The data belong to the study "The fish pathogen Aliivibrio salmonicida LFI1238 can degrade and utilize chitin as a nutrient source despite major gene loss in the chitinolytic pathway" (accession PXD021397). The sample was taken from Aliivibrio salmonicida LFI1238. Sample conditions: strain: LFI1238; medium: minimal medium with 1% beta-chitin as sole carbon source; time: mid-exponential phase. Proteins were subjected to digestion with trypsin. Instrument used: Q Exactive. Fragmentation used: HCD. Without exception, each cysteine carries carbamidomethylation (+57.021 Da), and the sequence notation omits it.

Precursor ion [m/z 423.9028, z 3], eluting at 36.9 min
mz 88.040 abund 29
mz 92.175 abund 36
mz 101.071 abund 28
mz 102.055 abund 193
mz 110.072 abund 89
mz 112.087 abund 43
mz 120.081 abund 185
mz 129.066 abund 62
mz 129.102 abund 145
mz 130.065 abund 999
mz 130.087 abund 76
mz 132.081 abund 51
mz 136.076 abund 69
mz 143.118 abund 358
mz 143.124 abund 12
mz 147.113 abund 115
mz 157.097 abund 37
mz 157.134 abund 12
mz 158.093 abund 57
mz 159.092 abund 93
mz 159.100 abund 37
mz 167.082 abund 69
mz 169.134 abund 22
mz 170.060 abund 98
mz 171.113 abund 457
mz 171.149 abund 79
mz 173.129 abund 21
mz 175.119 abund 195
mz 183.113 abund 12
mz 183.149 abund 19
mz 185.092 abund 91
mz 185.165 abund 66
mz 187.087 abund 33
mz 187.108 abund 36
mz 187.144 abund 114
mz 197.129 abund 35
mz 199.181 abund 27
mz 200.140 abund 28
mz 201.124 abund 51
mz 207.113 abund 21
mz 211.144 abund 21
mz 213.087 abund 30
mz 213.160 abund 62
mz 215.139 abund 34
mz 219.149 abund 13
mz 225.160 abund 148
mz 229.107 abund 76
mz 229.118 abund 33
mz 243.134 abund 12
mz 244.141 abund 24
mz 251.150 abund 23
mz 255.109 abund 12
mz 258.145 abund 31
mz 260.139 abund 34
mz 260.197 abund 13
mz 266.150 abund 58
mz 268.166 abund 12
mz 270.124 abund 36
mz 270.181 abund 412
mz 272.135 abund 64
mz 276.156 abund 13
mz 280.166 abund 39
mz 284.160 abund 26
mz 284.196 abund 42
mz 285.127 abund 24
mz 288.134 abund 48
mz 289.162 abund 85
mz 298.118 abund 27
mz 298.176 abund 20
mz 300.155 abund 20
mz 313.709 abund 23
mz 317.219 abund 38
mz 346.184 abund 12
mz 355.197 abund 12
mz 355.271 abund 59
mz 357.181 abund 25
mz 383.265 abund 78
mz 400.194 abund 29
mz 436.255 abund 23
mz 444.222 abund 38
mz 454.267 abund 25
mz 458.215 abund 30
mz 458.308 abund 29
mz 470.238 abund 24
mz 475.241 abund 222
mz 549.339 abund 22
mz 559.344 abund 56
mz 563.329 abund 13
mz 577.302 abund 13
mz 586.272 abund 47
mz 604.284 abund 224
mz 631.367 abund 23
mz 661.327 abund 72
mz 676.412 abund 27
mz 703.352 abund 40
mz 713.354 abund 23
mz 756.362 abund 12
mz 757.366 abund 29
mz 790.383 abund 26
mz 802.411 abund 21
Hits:
1. VAVLPSVEWNR | 0.99
PTMs: none | Calculated mass: 1268.6877 Da | Error: -0.9 ppm | Matched intensity: 42% | Protein: oligopeptidase A (prlC, B6EP81) | Organism: Aliivibrio salmonicida | Order taken from the database: V1-A2
Identified fragments:
171.11 → b2
270.18 → b3
143.12 → a2
604.28 → y4
475.24 → y3
175.12 → y1
102.06 → E immonium
159.09 → W immonium
289.16 → y2
383.27 → b4
272.14 → y2-NH3
355.27 → a4
266.15 → int PSV-H2O
158.09 → y1-NH3
586.27 → y4-H2O
112.09 → R-NH3 immonium
284.20 → int AVL
703.35 → y5
280.17 → int LPS-H2O
444.22 → y7++
458.22 → y3-NH3
284.16 → int PSV
790.38 → y6
549.34 → b6-H2O
298.18 → int LPS
577.30 → y10-NH3++